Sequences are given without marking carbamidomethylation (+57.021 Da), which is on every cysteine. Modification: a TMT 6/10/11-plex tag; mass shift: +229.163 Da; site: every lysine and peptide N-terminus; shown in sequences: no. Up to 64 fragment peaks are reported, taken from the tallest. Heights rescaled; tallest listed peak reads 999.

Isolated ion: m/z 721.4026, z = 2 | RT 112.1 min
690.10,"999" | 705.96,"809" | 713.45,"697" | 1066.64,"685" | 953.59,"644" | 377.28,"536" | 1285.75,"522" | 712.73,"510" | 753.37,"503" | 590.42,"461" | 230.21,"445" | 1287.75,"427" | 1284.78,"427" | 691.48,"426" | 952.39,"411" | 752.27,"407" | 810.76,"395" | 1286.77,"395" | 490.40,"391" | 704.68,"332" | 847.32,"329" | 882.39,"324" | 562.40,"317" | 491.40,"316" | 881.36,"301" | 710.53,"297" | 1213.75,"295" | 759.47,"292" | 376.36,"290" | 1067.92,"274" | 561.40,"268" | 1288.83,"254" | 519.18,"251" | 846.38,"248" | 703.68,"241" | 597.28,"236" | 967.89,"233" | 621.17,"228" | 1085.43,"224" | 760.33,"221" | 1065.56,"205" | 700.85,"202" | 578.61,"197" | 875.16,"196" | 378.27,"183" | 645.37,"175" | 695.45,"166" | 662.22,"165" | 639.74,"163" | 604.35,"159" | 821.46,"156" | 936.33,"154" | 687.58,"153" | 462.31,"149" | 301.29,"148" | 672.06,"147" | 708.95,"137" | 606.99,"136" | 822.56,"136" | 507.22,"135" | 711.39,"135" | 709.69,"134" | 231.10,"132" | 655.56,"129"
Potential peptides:
  FLAEMNMK (99%)
PTMs: only the fixed ones; Formula: C59[13C]8H110N12[15N]2O16S2; Theoretical neutral mass: 1440.7875 Da; Matched intensity: 26%; Bond coverage: 7 of 7; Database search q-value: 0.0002; Organism: Paratrimastix pyriformis; Stretches of unproven order: none
Fragment matches: y1 = 376.36; b1 = 377.28; b1+i = 378.27; a2 = 462.31; b2 = 490.40; y2 = 507.22; b3 = 561.40; y3-17 = 604.35; y3 = 621.17; prec-18^2 = 712.73; y4 = 752.27; b5 = 821.46; y5 = 881.36; y6 = 952.39; y7 = 1065.56; b7 = 1066.64

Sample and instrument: This one is from Paratrimastix pyriformis. Conditions of this sample: material: cells; tmt channels: differential centrifugation subcellular fractions (LOPIT). The proteins were cleaved with trypsin. For these measurements the instrument was Orbitrap Fusion and fragmentation was done by CID. Fragments were measured at unit resolution, so match them within 0.5 m/z.